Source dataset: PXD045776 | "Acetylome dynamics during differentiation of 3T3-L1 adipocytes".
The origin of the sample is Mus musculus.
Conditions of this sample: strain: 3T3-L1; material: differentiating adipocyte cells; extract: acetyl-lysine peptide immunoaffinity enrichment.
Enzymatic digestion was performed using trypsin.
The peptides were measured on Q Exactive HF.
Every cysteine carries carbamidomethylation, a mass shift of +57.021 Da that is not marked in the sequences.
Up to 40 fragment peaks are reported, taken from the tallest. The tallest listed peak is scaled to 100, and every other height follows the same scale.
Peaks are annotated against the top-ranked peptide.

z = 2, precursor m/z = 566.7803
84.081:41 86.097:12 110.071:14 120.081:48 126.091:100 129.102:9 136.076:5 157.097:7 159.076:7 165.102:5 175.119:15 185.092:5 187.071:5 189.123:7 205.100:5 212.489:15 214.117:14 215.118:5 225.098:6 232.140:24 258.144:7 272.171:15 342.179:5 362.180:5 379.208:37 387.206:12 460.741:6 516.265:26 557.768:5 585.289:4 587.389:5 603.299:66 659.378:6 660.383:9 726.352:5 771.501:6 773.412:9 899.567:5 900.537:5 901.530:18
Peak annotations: {"y1+": 175.119, "y2+": 232.140, "y3+": 379.208, "y4+": 516.265, "y5+": 603.299, "y6+": 773.412, "y6++": 387.206, "y7++": 460.741, "y3-NH3+": 362.180, "y5-H2O+": 585.289, "a2+": 185.092, "internal SH": 225.098, "internal K[Acetyl]S": 258.144, "Imm-H": 110.071, "Imm-F": 120.081, "Imm-K(ac)-NH3": 126.091}
Possible sequences:
* [Gln->pyro-Glu]-QTFK[Acetyl]SHFGR, confident
Calculated monoisotopic mass: 1131.5461 Da; Error: -0.1 ppm; Backbone bonds with an ion: 7 of 8; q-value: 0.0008; Observed mass: 1131.546 Da; Order not shown by the fragments: Q1-T2